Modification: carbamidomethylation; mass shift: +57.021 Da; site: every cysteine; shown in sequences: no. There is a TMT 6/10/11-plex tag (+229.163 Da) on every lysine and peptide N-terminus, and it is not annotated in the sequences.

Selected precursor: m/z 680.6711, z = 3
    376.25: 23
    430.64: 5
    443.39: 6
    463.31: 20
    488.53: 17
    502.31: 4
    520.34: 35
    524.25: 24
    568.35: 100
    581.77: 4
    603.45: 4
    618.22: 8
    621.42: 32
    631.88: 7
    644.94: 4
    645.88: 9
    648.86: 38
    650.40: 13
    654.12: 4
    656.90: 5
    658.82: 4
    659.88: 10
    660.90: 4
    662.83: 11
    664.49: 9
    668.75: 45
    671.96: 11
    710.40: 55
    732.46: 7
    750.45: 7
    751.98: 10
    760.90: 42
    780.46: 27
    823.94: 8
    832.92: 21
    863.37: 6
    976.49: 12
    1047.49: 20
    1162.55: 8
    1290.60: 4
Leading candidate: ENETCLADQETGSK
Probability: 99%
Also possible: nothing close
PTMs: only the fixed ones
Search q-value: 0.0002
Observed mass: 2038.991 Da
Order not fixed by the main ion series: E1-C5
Annotated peaks:
- y(1)+, 376.25
- y(2)+, 463.31
- y(3)-H2O+, 502.31
- y(3)+, 520.34
- b(8)++, 581.77
- y(4)-H2O+, 603.45
- y(4)+, 621.42
- b(9)++, 645.88
- b(10)++, 710.40
- y(5)-H2O+, 732.46
- y(5)+, 750.45
- b(11)-H2O++, 751.98
- b(11)++, 760.90
- b(12)-H2O++, 780.46
- b(13)-H2O++, 823.94
- b(5)+, 863.37
- b(6)+, 976.49
- b(7)+, 1047.49
- b(8)+, 1162.55
- b(9)+, 1290.60

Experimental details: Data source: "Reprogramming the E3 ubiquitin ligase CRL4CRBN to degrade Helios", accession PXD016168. Origin (species): Homo sapiens. Sample details: run type: fraction series; strain: Jurkat; material: cells; health: T-cell acute lymphoblastic leukemia cell line; time: 4 hours; tmt channels: vehicle (DMSO) x3, ALV1 1 µM, ALV2 1 µM; fraction: 9. Digested with trypsin. The measurements used Orbitrap Fusion Lumos as the mass spectrometer and CID for fragmentation. Fragment masses are of low resolution, good to about 0.5 m/z.